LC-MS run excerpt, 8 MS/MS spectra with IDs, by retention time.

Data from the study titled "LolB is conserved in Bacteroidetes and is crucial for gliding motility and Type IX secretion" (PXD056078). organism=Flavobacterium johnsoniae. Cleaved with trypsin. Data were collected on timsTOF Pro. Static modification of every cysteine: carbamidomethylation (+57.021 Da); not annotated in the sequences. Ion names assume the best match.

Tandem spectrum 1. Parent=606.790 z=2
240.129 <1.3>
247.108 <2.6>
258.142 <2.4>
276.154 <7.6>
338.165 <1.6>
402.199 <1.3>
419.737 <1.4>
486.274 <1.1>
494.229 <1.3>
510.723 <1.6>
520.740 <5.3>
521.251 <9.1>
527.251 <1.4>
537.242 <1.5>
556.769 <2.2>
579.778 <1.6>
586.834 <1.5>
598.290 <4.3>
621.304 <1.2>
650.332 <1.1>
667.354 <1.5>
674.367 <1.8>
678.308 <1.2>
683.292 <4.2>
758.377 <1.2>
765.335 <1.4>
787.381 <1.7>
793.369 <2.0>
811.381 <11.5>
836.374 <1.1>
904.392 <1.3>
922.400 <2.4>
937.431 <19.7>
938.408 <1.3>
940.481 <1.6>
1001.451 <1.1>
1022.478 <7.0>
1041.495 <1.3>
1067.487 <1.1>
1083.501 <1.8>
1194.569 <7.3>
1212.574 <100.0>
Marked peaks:
y_2-H2O 258.142
y_2 276.154
b_4 402.199
y_8++ 520.740
y_5 683.292
y_6-H2O 793.369
y_6 811.381
y_7-NH3 922.400
b_8 937.431
y_8-H2O 1022.478
precursor 1212.574
Likeliest peptide: TATQKYEDEK (very likely, 90%)
Molecular formula: C51H81N13O21 | Monoisotopic mass: 1211.5670 Da | Share of listed intensity explained: 73% | Backbone bonds with an ion: 4 of 9 | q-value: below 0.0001

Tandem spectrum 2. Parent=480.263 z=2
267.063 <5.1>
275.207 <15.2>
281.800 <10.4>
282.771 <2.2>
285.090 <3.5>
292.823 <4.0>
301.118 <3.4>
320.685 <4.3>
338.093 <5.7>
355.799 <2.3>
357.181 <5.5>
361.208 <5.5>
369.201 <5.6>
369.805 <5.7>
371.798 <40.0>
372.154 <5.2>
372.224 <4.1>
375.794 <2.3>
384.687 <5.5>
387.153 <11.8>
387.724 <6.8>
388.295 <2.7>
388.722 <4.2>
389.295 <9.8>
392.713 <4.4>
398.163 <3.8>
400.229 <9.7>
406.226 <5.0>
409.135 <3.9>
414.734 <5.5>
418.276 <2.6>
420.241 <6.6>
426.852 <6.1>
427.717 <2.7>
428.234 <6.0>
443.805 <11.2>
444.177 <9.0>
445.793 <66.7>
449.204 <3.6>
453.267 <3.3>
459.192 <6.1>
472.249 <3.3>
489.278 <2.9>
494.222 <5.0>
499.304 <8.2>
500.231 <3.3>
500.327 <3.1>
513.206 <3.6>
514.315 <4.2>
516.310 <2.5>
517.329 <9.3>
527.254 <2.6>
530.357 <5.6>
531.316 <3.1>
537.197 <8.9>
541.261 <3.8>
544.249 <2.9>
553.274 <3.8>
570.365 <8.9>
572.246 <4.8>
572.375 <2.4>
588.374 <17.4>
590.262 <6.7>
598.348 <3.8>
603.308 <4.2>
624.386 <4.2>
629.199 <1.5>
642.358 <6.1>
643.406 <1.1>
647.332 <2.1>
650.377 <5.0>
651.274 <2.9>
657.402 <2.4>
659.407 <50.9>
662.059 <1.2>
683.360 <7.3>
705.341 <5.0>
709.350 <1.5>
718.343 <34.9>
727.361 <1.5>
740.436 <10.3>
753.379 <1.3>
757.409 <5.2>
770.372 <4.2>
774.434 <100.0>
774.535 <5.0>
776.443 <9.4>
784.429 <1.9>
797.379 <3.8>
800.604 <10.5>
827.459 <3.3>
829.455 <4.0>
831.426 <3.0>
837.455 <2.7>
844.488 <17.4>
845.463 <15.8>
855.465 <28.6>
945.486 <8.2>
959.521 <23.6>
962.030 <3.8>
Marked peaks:
y_2 275.207
b_3 301.118
b_4 372.154
internal DAAE 387.153
y_7++ 387.724
y_3 388.295
y_8-NH3++ 414.734
y_4 517.329
y_5-H2O 570.365
y_5 588.374
y_6 659.407
y_7-NH3 757.409
y_7 774.434
y_8-H2O 827.459
y_8 845.463
precursor 959.521
Likeliest peptide: NADAAEIKK (near certain, 99%)
Molecular formula: C40H70N12O15 | Monoisotopic mass: 958.5084 Da | Share of listed intensity explained: 34% | Backbone bonds with an ion: 7 of 8 | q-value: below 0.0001

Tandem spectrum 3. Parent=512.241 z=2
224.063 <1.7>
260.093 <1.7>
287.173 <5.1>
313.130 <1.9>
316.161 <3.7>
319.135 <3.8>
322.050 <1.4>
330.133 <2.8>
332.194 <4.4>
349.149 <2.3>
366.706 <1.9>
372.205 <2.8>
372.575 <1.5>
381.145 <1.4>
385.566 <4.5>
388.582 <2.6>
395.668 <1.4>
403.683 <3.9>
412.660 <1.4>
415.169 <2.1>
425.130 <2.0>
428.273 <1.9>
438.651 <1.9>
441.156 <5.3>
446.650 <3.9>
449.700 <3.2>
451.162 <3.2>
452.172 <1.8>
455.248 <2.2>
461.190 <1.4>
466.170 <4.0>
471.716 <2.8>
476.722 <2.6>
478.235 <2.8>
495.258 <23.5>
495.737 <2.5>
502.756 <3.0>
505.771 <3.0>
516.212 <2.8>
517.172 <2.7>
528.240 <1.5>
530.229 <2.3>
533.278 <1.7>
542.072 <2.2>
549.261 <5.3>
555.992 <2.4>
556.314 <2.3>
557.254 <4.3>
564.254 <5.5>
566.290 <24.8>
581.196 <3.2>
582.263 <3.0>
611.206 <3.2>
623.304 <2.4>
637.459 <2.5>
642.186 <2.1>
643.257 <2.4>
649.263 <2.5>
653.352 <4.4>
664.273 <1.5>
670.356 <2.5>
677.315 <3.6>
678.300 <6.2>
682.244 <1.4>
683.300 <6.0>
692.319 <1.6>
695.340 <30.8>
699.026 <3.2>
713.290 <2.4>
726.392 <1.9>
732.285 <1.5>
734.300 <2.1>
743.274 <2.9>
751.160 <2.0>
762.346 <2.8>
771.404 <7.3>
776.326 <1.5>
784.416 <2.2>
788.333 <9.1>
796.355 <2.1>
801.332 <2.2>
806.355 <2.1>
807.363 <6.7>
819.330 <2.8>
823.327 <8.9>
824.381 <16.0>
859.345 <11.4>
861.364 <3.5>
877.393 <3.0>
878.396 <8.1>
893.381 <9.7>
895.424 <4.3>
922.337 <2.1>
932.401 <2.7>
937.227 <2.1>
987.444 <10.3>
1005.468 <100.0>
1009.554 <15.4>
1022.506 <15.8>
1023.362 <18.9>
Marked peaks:
internal AEE 330.133
y_3 332.194
internal AYN 349.149
y_4-NH3 478.235
y_4 495.258
y_5 566.290
y_6 695.340
y_7-NH3 807.363
y_7 824.381
y_8-NH3 878.396
y_8 895.424
Likeliest peptide: QAEEAYNAK (near certain, 99%)
Molecular formula: C43H66N12O17 | Monoisotopic mass: 1022.4669 Da | Share of listed intensity explained: 23% | Backbone bonds with an ion: 6 of 8 | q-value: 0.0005

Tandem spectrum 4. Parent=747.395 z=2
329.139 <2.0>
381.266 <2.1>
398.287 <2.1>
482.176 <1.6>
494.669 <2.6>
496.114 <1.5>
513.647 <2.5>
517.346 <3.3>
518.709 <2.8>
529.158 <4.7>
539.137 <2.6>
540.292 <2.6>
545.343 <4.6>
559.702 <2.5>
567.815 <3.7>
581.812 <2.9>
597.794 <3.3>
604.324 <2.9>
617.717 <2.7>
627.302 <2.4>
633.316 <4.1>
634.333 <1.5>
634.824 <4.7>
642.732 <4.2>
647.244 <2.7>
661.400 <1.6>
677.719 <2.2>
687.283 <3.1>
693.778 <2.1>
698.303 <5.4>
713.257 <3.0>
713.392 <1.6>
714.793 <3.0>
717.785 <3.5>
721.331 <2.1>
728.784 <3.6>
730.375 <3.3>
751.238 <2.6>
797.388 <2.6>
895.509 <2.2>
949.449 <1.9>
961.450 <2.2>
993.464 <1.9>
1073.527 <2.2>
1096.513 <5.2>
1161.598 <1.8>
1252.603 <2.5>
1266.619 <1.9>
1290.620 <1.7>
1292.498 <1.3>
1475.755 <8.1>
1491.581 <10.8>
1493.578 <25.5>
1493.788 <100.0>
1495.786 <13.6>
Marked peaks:
a_5 517.346
b_5 545.343
b_8 895.509
y_8 949.449
y_9 1096.513
b_10 1161.598
y_11 1266.619
precursor 1493.788
Likeliest peptide: KVAVFNVHEHEGK (very likely, 90%)
Molecular formula: C67H104N20O19 | Monoisotopic mass: 1492.7787 Da | Share of listed intensity explained: 41% | Backbone bonds with an ion: 5 of 12 | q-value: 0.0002

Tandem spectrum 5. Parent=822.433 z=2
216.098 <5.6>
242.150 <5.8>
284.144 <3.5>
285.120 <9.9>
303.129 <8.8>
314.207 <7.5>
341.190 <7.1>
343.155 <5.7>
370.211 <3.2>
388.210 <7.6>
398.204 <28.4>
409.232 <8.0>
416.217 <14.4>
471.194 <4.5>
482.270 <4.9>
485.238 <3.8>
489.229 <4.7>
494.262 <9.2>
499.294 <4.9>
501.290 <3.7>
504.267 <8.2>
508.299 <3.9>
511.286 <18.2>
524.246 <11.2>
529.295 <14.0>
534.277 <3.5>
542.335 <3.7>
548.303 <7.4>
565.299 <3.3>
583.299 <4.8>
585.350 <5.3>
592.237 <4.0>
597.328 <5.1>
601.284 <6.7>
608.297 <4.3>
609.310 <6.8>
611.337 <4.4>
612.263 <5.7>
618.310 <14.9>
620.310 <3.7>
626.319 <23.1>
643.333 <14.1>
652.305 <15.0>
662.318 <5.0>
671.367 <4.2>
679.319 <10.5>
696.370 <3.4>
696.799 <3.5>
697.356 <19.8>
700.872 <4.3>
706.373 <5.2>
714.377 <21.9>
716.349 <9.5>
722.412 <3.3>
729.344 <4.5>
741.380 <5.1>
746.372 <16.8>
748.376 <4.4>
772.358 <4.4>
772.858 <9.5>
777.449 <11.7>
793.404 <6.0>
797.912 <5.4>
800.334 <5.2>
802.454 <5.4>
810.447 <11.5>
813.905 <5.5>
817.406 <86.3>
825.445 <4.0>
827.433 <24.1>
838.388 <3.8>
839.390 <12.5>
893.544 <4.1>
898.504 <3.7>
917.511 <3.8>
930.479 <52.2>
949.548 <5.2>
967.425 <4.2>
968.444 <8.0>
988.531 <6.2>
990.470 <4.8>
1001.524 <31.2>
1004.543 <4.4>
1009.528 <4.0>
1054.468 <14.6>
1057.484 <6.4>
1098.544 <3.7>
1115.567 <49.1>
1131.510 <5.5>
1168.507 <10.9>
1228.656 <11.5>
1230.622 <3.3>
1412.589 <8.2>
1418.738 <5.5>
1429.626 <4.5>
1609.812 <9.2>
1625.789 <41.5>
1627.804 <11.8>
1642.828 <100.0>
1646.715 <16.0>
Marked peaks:
b_2 216.098
b_3-H2O 285.120
b_3 303.129
internal SLL 314.207
internal NAIA 370.211
b_4-H2O 398.204
b_4 416.217
y_4 504.267
b_5-H2O 511.286
b_5 529.295
y_5-NH3 601.284
y_5 618.310
b_6-NH3 626.319
b_6 643.333
y_12++ 671.367
b_7-H2O 696.370
b_7-NH3 697.356
y_13-NH3++ 706.373
b_7 714.377
y_6-NH3 729.344
y_6 746.372
b_8-NH3 810.447
y_7 817.406
b_9 898.504
y_8 930.479
y_9 1001.524
b_10-NH3 1009.528
y_10-NH3 1098.544
y_10 1115.567
y_11 1228.656
Likeliest peptide: TNSLLNAIAQNDLEK (near certain, 99%)
Molecular formula: C69H118N20O26 | Monoisotopic mass: 1642.8526 Da | Share of listed intensity explained: 46% | Backbone bonds with an ion: 10 of 14 | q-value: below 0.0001
Probable co-eluting peptide: VLGGFNSEWQDFSR, charge 2, m/z 821.39; its peaks: y_4 524.246, y_5 652.305, y_6 838.388, y_7 967.425, b_9 990.470, y_9 1168.507

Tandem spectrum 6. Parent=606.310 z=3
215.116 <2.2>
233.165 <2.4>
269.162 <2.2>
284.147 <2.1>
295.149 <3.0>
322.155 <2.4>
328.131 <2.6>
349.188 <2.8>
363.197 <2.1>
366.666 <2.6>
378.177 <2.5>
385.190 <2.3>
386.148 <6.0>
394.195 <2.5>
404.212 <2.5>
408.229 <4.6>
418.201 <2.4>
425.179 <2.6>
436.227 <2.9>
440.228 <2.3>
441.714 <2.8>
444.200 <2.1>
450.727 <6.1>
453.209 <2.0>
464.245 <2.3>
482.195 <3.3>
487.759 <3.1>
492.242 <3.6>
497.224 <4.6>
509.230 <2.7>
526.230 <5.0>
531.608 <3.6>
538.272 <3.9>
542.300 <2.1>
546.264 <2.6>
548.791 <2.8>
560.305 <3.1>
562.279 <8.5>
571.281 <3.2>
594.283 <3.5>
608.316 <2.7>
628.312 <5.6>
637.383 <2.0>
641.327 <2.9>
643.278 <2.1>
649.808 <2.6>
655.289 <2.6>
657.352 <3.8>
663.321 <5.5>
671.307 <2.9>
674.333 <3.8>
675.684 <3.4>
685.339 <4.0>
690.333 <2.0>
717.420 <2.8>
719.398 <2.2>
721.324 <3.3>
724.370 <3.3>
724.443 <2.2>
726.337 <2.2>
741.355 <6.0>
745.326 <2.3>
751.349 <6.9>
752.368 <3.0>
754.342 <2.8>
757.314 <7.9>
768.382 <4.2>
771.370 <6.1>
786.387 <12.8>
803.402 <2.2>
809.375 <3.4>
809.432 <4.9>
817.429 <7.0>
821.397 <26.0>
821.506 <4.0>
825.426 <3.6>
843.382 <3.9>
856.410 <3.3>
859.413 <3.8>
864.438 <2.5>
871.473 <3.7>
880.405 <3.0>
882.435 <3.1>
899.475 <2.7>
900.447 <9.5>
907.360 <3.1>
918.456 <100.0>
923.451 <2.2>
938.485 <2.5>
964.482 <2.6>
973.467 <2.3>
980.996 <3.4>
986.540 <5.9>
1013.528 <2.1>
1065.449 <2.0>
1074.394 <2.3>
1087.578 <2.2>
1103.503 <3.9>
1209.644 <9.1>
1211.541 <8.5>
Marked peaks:
b_2 295.149
y_4 404.212
b_3 408.229
y_10-H2O++ 450.727
y_6 562.279
b_4 571.281
y_7 663.321
b_5 685.339
b_6-H2O 768.382
b_6 786.387
y_9-H2O 803.402
y_9 821.397
a_7 871.473
b_7-NH3 882.435
b_7 899.475
y_10-H2O 900.447
y_10 918.456
y_11-H2O 1013.528
Likeliest peptide: FFIYNTLPGTTSAAGEK (near certain, 99%)
Molecular formula: C84H125N19O26 | Monoisotopic mass: 1815.9043 Da | Share of listed intensity explained: 43% | Backbone bonds with an ion: 10 of 16 | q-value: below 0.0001

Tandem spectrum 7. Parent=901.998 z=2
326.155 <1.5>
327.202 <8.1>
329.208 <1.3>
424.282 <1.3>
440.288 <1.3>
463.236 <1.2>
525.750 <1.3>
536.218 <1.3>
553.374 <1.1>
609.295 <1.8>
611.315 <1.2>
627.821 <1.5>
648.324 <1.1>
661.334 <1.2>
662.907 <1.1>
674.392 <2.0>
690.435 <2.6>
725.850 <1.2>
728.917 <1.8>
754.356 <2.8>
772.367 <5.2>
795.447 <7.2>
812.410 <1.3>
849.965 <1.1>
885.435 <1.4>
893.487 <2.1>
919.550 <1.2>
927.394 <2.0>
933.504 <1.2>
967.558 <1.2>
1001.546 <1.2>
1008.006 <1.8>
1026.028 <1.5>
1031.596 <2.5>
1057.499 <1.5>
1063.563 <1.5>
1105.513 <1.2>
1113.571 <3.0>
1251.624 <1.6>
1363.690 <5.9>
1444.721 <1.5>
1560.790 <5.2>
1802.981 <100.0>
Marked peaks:
b_3 327.202
b_4 440.288
b_5 553.374
y_5 609.295
b_6 690.435
y_6-H2O 754.356
y_6 772.367
y_13++ 795.447
y_7 885.435
precursor-NH3++ 893.487
y_9 1113.571
y_11 1363.690
precursor 1802.981
Likeliest peptide: NVLIIHDLIYFNNSK (near certain, 99%)
Molecular formula: C84H131N21O23 | Monoisotopic mass: 1801.9727 Da | Share of listed intensity explained: 75% | Backbone bonds with an ion: 8 of 14 | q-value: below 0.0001

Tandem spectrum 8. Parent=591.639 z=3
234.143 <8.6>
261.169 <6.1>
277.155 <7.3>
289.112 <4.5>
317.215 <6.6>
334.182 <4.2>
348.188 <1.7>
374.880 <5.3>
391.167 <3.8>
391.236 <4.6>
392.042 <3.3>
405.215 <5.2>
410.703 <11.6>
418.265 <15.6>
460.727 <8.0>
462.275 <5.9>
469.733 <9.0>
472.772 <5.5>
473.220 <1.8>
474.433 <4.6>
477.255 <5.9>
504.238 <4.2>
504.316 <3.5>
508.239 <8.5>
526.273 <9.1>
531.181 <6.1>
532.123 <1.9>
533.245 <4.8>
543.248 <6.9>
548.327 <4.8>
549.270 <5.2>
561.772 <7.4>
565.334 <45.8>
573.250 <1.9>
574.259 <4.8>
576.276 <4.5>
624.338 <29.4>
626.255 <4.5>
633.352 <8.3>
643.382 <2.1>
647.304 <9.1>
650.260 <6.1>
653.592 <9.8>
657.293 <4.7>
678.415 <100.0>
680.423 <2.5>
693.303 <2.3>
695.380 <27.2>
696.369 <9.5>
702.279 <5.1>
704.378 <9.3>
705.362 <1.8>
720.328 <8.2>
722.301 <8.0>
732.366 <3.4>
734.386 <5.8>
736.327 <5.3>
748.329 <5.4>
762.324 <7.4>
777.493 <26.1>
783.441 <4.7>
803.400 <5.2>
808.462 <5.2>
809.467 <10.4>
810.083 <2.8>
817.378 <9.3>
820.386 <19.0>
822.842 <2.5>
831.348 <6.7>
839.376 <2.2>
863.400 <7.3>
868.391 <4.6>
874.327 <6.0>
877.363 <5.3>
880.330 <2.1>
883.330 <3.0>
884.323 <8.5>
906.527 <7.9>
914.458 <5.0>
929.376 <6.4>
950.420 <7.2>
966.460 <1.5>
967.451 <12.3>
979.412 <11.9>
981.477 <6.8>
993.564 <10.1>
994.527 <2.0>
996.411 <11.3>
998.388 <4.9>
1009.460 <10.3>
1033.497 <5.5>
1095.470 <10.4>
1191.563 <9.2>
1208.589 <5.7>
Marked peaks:
y_3 317.215
y_4 418.265
y_5 565.334
b_5-H2O 574.259
y_6 678.415
b_6 693.303
b_7-H2O 762.324
y_7 777.493
y_8 906.527
y_9 993.564
b_9 996.411
b_10 1095.470
b_11 1208.589
Likeliest peptide: FEDLSTSSEVLFTGIK (near certain, 99%)
Molecular formula: C80H125N17O28 | Monoisotopic mass: 1771.8880 Da | Share of listed intensity explained: 32% | Backbone bonds with an ion: 8 of 15 | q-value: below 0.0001